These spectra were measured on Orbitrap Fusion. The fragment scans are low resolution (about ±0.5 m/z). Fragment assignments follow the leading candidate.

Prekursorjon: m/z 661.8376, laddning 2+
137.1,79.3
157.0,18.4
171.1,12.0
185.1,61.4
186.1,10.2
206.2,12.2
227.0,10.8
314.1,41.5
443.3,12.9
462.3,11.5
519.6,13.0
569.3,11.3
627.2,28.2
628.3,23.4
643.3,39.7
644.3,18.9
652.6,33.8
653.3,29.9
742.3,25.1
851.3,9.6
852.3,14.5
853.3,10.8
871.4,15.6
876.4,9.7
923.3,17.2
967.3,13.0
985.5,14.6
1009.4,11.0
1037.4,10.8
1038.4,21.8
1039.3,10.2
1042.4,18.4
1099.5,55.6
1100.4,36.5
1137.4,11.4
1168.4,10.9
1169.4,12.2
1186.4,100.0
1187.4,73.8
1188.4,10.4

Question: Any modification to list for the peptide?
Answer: Yes - a heavy SILAC label on K1 and a heavy SILAC label on R12.

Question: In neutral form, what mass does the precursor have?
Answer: First m/z − 1.00728, then × 2: 1321.661 Da.

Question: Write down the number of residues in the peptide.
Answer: Length: 12 residues.

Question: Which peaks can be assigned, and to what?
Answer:
y1 +R[+10.0083]	185.1
y2 +E	314.1
y3 +E	443.3
y5 +SI	643.3
y6 +V	742.3
y7 +E	871.4
y8 +N	985.5
y9 +G	1042.4
y10 +G	1099.5
y11 +S	1186.4
b10	1009.4
y8-H2O	967.3
y11-H2O	1168.4
y11-NH3	1169.4
b2-H2O	206.2
precursor-H2O²⁺	652.6
y5 M+1	644.3
y10 M+1	1100.4
y11 M+1	1187.4

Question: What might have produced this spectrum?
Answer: K[+8.0142]SGGNEVSIEER[+10.0083]
ID confidence: near certain, 99%

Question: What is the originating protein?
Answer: WD repeat-containing protein 43 (WDR43, Q15061), residues 430 to 441.

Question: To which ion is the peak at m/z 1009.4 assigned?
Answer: For m/z 1009.4, the assignment is b10: the first 10 residues (KSGGNEVSIE), charge 1+.

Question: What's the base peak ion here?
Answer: Peak m/z 1186.4 -> y11: the last 11 residues (SGGNEVSIEER), charge 1+.

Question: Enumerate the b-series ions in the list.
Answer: b10.